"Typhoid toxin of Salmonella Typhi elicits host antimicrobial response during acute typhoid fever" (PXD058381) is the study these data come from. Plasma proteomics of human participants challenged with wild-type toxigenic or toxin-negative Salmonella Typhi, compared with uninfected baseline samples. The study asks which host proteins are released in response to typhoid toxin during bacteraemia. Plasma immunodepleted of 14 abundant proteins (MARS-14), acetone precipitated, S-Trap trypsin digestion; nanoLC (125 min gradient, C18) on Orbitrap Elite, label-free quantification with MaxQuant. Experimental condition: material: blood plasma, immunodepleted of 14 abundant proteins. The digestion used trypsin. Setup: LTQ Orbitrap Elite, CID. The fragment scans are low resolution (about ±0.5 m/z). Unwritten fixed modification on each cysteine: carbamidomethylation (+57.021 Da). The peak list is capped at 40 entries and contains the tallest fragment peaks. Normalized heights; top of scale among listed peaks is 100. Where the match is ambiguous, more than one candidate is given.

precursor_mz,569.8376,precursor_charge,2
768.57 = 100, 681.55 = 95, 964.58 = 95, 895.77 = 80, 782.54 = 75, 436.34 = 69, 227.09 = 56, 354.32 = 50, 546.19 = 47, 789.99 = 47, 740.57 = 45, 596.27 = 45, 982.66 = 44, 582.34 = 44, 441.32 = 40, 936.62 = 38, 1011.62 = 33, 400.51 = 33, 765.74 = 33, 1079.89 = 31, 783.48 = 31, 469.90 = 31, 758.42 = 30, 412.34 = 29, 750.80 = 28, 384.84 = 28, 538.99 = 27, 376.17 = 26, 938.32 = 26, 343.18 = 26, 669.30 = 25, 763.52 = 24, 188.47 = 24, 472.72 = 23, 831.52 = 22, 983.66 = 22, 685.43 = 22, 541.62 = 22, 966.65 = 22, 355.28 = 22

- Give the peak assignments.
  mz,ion
685.43,y6
343.18,y6^2
782.54,y7 +P
895.77,y8 +I
982.66,y9 +S
582.34,b5
681.55,b6 +V
768.57,b7 +S
384.84,b7^2
964.58,b9 +PV
436.34,b4-H2O
783.48,y7 M+1
983.66,y9 M+1

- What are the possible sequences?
  - RSIPQVSPVR (99%)

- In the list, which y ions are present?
  y6, y7, y8 and y9.